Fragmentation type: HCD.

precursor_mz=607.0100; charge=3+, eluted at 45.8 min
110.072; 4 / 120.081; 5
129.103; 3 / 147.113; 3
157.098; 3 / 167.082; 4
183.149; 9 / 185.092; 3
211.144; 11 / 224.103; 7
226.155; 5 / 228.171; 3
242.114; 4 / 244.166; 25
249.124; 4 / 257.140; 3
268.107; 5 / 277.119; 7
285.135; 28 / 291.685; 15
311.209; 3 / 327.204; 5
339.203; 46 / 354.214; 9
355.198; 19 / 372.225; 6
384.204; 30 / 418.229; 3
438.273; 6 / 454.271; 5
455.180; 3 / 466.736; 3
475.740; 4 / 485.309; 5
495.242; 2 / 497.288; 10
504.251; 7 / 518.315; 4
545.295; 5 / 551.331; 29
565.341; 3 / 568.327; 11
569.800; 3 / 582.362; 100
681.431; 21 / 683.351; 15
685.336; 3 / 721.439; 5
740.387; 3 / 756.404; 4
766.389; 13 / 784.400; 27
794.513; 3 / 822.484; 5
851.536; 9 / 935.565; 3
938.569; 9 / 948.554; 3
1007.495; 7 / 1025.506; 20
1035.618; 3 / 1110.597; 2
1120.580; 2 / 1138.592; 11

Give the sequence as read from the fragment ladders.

The 3+ precursor at m/z 607.0100 corresponds to a neutral mass of 1818.008 Da.

In the y series, reading runs from the C-terminus and begins at water plus a proton (19.018):
y1 147.113: +128.095 = K
y2 244.166: +97.053 = P
y3 372.225: +128.059 = Q
y4 485.309: +113.084 = L/I
y5 582.362: +97.053 = P
y6 681.431: +99.069 = V
y7 794.513: +113.082 = L/I
y8 851.536: +57.023 = G
y9 938.569: +87.033 = S
y10 1035.618: +97.049 = P
Last y -> MH+ (whole peptide): 783.40 = a gap (residues unknown)

b series read N-terminus first; origin at a proton (1.007):
b2 285.135: +284.128 = maybe F + H; order not shown
b3 384.204: +99.069 = V
b4 497.288: +113.084 = L/I
b5 568.327: +71.039 = A
b6 683.351: +115.024 = D
b7 784.400: +101.049 = T
b? 1025.506: +241.106 = a gap (residues unknown)
b? 1138.592: +113.086 = L/I

These singly charged ions give only part of the sequence: [284.128]VLADTPSGLVPLQPK. Any L could be I.

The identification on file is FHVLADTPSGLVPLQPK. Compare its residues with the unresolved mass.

Gap 284.128 -> FH (284.127)
The whole peptide comes to 1818.004 Da, against 1818.008 measured.

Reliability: confident
Ions assigned:
y5 582.362
int(PLQ) 339.203
b3 384.204
b2 285.135
b7 784.400
y2 244.166
y6 681.431
b10 1025.506
y3-NH3 355.198
b6 683.351
y5²⁺ 291.685
b7-H2O 766.389
int(PL) 211.144
b11 1138.592
b5 568.327
b4 497.288
y8 851.536
y9 938.569
y3-H2O 354.214
int(PL-CO) 183.149
int(PSG-H2O) 224.103
b10-H2O²⁺ 504.251
b10-H2O 1007.495
int(VPLQ) 438.273
y3 372.225
y2-H2O 226.155
immonium F 120.081
y4 485.309
y10²⁺ 518.315
int(PSG) 242.114
immonium H 110.072
int(PS-H2O) 167.082
b9-H2O²⁺ 475.740
a7 756.404
y1-H2O 129.103
int(PS) 185.092
int(PS-CO) 157.098
y7 794.513
y1 147.113
a2 257.140
y10 1035.618
y5-NH3 565.341
b11²⁺ 569.800
b11-H2O 1120.580
a11 1110.597